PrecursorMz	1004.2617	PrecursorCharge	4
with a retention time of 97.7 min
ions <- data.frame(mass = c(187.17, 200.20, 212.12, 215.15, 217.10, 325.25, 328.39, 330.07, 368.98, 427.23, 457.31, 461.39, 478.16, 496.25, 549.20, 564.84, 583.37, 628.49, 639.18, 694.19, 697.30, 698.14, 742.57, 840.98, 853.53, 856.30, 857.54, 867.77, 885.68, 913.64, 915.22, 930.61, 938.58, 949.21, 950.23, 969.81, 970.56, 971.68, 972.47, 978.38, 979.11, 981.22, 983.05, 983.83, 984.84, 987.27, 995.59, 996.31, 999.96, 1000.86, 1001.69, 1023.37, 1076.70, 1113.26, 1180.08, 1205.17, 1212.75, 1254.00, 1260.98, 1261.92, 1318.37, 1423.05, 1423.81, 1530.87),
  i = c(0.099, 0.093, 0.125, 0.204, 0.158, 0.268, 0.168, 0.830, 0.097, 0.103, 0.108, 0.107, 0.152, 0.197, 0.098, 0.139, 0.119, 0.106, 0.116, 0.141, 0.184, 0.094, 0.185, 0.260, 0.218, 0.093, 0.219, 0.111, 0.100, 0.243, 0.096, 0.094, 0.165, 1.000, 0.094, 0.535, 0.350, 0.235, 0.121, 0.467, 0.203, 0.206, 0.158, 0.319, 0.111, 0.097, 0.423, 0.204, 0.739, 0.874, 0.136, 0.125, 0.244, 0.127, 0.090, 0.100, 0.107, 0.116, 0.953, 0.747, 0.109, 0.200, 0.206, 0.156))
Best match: SELMPLATIITPNLPEAATLLDEGEAGHENEAVAQGRR - probable
Modifications: none
Theoretical neutral mass: 4013.0164 Da
Precursor mass error: +0.3 ppm
Share of listed intensity explained: 42%
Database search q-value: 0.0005
Protein: hydroxymethylpyrimidine kinase (thiD, A0A2N9AJC6)
Protein's organism: Methylorubrum extorquens
Neutral mass: 4013.018 Da
Annotation: 217.10 b(2) | 330.07 b(3) | 461.39 b(4) | 742.57 b(7) | 840.98 y(24)+++ | 938.58 b(9)-H2O | 949.21 y(27)+++ | 969.81 y(18)++ | 999.96 precursor-H2O++++ | 1000.86 y(9) | 1001.69 y(9) M+1 | 1076.70 y(20)++ | 1260.98 y(24)++ | 1423.05 y(27)++

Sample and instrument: Sample: Methylorubrum extorquens PA1. Sample details: strain: PA1; material: bacterial cells; setting: in planta (Arabidopsis thaliana phyllosphere). Protease used: trypsin. The instrument was Orbitrap Fusion, and the fragmentation method was HCD. The fragment scans are low resolution (about ±0.5 m/z).